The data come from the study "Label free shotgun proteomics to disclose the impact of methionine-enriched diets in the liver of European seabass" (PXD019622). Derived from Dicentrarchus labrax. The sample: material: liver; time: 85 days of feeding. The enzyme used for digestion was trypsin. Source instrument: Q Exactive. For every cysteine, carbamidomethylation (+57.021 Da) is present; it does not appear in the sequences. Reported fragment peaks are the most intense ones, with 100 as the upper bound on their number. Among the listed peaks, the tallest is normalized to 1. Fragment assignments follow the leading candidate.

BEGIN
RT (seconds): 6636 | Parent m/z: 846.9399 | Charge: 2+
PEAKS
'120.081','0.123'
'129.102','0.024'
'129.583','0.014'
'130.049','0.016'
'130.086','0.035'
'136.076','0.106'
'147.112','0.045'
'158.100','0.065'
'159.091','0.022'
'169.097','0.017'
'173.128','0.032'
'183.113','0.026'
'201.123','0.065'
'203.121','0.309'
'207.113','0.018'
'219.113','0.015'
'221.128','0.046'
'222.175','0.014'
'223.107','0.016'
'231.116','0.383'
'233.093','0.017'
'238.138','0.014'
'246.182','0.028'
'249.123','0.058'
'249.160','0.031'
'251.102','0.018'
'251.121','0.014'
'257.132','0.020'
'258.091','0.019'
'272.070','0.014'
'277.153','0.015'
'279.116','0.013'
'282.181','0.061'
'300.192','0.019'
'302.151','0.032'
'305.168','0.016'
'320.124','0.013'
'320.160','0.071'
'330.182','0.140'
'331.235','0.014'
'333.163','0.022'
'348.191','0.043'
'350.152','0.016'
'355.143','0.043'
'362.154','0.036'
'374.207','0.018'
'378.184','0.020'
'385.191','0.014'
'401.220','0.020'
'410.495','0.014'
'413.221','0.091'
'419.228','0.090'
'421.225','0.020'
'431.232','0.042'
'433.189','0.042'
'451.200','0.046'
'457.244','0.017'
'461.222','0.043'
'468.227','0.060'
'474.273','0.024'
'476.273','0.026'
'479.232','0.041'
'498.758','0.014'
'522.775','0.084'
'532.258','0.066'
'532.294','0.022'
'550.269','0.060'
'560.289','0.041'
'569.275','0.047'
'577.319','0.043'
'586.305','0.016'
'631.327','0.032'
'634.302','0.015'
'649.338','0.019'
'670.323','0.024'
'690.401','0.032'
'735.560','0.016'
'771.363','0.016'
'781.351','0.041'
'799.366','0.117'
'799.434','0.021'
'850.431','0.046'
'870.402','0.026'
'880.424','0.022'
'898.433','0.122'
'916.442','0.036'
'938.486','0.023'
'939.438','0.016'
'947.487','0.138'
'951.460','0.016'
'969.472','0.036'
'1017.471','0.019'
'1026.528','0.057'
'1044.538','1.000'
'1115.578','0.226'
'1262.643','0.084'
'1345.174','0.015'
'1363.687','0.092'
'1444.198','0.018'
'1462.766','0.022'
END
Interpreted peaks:
m/z 147.11: y1
m/z 246.18: y2
m/z 476.27: y4
m/z 577.32: y5
m/z 690.40: y6
m/z 850.43: y7
m/z 947.49: y8
m/z 1044.54: y9
m/z 522.78: y9^2+
m/z 1115.58: y10
m/z 1262.64: y11
m/z 1363.69: y12
m/z 1462.77: y13
m/z 231.12: b2
m/z 330.18: b3
m/z 431.23: b4
m/z 649.34: b6
m/z 129.10: y1-H2O
m/z 130.09: y1-NH3
m/z 1026.53: y9-H2O
m/z 413.22: b4-H2O
m/z 560.29: b5-H2O
m/z 631.33: b6-H2O
m/z 203.12: a2
m/z 169.10: internal-AP
m/z 173.13: internal-VT-CO
m/z 183.11: internal-VT-H2O
m/z 201.12: internal-VT
m/z 219.11: internal-FA
m/z 221.13: internal-TF-CO
m/z 249.12: internal-TF
m/z 258.09: internal-PC
m/z 282.18: internal-VVT-H2O
m/z 300.19: internal-VVT
m/z 302.15: internal-TFA-H2O
m/z 320.16: internal-TFA
m/z 348.19: internal-VTF
m/z 355.14: internal-PPC
m/z 419.23: internal-VTFA
m/z 468.23: internal-PPCL
m/z 569.28: internal-PPCLT
m/z 670.32: internal-PPCLTT
m/z 120.08: F immonium
Leading candidate: MVVTFAPPCLTTEVK
Certainty: 99%
Modified residues: only the fixed ones
Chemical formula: C76H125N17O22S2
Mass error: +1.5 ppm
Cleavages seen: 12 of 14
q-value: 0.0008
Precursor neutral mass: 1691.865 Da
Peptide ends: one end was not made by the enzyme